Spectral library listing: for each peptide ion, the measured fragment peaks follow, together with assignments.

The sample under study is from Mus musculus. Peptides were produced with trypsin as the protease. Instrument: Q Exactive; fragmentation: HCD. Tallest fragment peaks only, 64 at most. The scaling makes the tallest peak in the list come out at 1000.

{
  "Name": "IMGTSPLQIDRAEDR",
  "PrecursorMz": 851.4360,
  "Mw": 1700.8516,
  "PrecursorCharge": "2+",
  "mz": [120.080, 129.103, 147.113, 166.965, 169.134, 175.119, 210.025, 217.138, 231.098, 245.132, 260.197, 273.119, 290.146, 339.202, 472.218, 490.230, 567.315, 598.307, 601.822, 606.822, 610.323, 628.317, 629.308, 642.314, 646.327, 650.339, 701.364, 720.865, 729.373, 744.327, 774.458, 779.370, 794.893, 820.420, 821.412, 822.925, 828.424, 829.431, 829.918, 833.434, 833.914, 836.428, 842.433, 842.922, 846.370, 857.411, 889.503, 966.373, 985.500, 990.529, 1038.517, 1056.546, 1152.580, 1189.615, 1195.612, 1212.648, 1282.647, 1303.653, 1384.704, 1397.695, 1412.730, 1440.708, 1527.750, 1545.776],
  "int": [25, 29, 51, 27, 54, 1000, 30, 177, 28, 45, 33, 26, 664, 37, 143, 146, 124, 26, 26, 148, 38, 216, 84, 29, 332, 50, 34, 50, 49, 42, 42, 25, 44, 28, 45, 28, 51, 182, 177, 88, 191, 87, 443, 765, 30, 42, 31, 26, 33, 32, 41, 201, 27, 49, 178, 50, 41, 29, 29, 28, 415, 48, 577, 46],
  "annotation": ["", "", "", "", "", "y1", "", "a2", "", "b2", "", "y2-NH3", "y2", "int PLQ", "b5-H2O", "b5", "int PLQID", "b11-NH3^2+", "", "b11^2+", "", "y5-H2O", "y5-NH3", "", "y5", "y11^2+", "", "y13-NH3^2+", "y13^2+", "y6-NH3", "", "", "y14^2+", "", "", "", "b8", "", "", "", "", "", "precursor-H2O^2+", "precursor-NH3^2+", "", "y7-NH3", "", "", "", "", "", "b10", "", "", "b11-NH3", "b11", "y11-NH3", "", "", "", "b13", "y13-NH3", "b14", ""]
}
P(correct): 99%

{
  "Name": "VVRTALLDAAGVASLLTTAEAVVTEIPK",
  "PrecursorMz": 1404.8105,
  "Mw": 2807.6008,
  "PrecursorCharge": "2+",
  "mz": [204.087, 226.156, 244.166, 274.093, 357.250, 366.141, 486.294, 587.343, 686.410, 753.499, 785.473, 856.518, 859.004, 868.011, 868.526, 939.554, 963.040, 968.051, 977.059, 985.561, 996.567, 1003.572, 1010.601, 1012.576, 1053.101, 1056.596, 1062.112, 1067.619, 1111.648, 1153.163, 1157.646, 1162.171, 1166.690, 1208.685, 1217.689, 1226.691, 1237.728, 1258.703, 1274.726, 1283.249, 1283.733, 1324.761, 1371.775, 1382.815, 1383.293, 1395.816, 1399.417, 1437.843, 1550.931, 1571.905, 1642.936, 1651.984, 1752.995, 1754.025, 1824.059, 1941.101, 1953.109, 2024.167, 2025.124, 2123.226, 2222.283, 2323.308, 2452.386, 2565.464],
  "int": [145, 143, 974, 66, 252, 128, 109, 242, 189, 109, 76, 105, 57, 64, 1000, 118, 72, 65, 269, 61, 79, 119, 137, 399, 117, 64, 263, 80, 100, 88, 69, 62, 261, 59, 105, 122, 202, 97, 65, 97, 95, 107, 85, 80, 138, 224, 74, 179, 275, 73, 72, 127, 89, 61, 101, 484, 157, 137, 106, 204, 182, 57, 250, 659],
  "annotation": ["", "y2-H2O", "y2", "", "y3", "", "y4", "y5", "y6", "b7", "y7", "y8", "", "b18-H2O^2+", "b8", "b9", "", "b20-H2O^2+", "b20^2+", "y9", "", "b21-H2O^2+", "b10", "b21^2+", "b22-H2O^2+", "y10", "b22^2+", "b11", "b23^2+", "b24-H2O^2+", "y11", "b24^2+", "b12", "", "b25-H2O^2+", "b25^2+", "b13", "y12", "b26-NH3^2+", "b26^2+", "", "b14", "y13", "", "", "precursor-H2O^2+", "", "b15", "b16", "y15", "y16", "b17", "", "", "b19", "y20", "b20", "b21", "", "b22", "b23", "b24", "b25", "b26"]
}
P(correct): 99%

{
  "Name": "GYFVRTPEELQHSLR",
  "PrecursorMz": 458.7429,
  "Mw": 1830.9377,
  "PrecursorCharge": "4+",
  "mz": [129.103, 130.086, 136.076, 147.113, 159.092, 175.119, 185.166, 187.144, 193.098, 197.129, 215.140, 219.150, 227.103, 228.676, 228.697, 240.135, 244.130, 251.151, 256.650, 262.141, 311.171, 342.125, 372.134, 373.171, 375.235, 385.706, 430.221, 487.770, 488.272, 488.937, 507.739, 512.297, 515.735, 519.534, 520.285, 524.948, 528.315, 532.287, 536.799, 537.960, 547.286, 564.247, 564.736, 573.248, 588.321, 605.318, 608.992, 615.792, 623.329, 626.218, 629.870, 640.353, 646.688, 657.335, 712.367, 718.393, 729.894, 730.386, 830.390, 859.432, 902.362, 972.515, 1017.388, 1145.490],
  "int": [443, 184, 1000, 211, 165, 194, 122, 162, 948, 108, 62, 48, 49, 48, 56, 166, 54, 61, 198, 113, 59, 51, 60, 65, 226, 114, 64, 56, 144, 255, 55, 385, 50, 50, 57, 156, 378, 139, 64, 619, 129, 126, 208, 651, 203, 59, 50, 57, 60, 176, 65, 240, 65, 166, 62, 58, 62, 161, 52, 378, 53, 49, 53, 461],
  "annotation": ["", "", "immonium Y", "", "", "y1", "", "", "a2", "", "", "", "", "", "", "", "", "", "y4^2+", "", "", "", "", "", "y3", "", "", "", "", "y12^3+", "", "y4", "", "", "", "", "", "", "", "y13^3+", "", "", "", "", "", "y10^2+", "", "", "b5", "", "", "y5", "", "", "", "", "", "", "", "", "", "", "", ""]
}
P(correct): 99%